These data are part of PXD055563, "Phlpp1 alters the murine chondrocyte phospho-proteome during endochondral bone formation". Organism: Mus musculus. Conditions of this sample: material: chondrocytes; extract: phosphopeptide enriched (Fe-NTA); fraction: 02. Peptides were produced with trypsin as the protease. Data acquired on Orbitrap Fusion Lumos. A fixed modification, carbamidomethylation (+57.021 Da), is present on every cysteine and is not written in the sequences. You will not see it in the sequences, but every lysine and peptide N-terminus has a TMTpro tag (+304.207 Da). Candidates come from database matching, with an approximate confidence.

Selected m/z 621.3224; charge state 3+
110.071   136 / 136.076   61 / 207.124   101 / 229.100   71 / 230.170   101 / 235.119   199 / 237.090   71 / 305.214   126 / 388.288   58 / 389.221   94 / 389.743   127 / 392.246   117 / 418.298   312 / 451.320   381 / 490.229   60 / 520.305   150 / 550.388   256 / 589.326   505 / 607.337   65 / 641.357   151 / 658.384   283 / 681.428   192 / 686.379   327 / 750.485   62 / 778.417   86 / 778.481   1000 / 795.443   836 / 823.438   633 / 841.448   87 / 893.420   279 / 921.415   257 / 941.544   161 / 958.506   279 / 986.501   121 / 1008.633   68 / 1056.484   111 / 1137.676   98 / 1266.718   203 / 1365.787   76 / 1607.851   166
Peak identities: y_1 +K at 451.320 | y_2 +V at 550.388 | y_3 +M at 681.428 | y_4 +P at 778.481 | y_4++ at 389.743 | y_5 +Y at 941.544 | b_1 +S at 392.246 | b_2 +Q at 520.305 | b_5 +S[Phospho]PH at 921.415 | b_3-H3PO4 at 589.326 | b_4-H3PO4 at 686.379 | b_5-H3PO4 at 823.438 | b_6-H3PO4 at 986.501 | a_5 at 893.420 | int. PH-CO at 207.124 | int. PM at 229.100 | int. PH at 235.119 | imm H at 110.071 | imm Y at 136.076 | tag ion at 305.214
Top candidate: SQS[Phospho]PHYPMVK
Posterior probability: 0.99
Modifications: phosphorylation on S3
Theoretical neutral mass: 1860.9455 Da
Mass error: -0.0 ppm
Explained intensity: 61%
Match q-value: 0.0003
Order not shown by the fragments: S3-H5